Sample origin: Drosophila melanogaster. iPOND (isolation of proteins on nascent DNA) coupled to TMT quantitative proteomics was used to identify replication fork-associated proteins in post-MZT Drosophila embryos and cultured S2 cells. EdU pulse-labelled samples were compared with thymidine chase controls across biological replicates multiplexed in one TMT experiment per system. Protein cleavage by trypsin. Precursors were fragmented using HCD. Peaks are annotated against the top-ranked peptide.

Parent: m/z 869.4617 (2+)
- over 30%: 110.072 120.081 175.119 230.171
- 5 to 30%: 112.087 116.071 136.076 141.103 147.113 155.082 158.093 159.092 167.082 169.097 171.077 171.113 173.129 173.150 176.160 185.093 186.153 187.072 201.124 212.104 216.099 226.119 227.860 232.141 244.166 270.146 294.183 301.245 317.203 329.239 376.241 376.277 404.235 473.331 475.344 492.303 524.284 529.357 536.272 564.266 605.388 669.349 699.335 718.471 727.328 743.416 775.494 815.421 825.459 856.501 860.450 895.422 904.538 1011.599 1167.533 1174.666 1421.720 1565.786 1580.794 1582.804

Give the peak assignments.
mz,ion
175.119,y1
232.141,y2
1011.599,y10
1174.666,y11
1421.720,y13
317.203,b1
404.235,b2
564.266,b3
727.328,b4
895.422,b6
1167.533,b9
158.093,y1-NH3
376.241,a2
536.272,a3
699.335,a4
860.450,prec-H2O++
270.146,internal PAT
112.087,imm. R-NH3
136.076,imm. Y
230.171,intact tag

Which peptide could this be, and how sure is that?
1. (tmt)-SSC(cam)YPATGNLLIGR, 0.99

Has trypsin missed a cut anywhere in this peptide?
No site was missed.

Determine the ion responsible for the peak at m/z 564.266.
Identity of m/z 564.266: b3 - the first 3 residues (SSC), charge 1+.

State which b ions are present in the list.
b1, b2, b3, b4, b6 and b9.

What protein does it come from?
Laminin subunit beta-1 (LanB1, P11046), residues 52 to 65.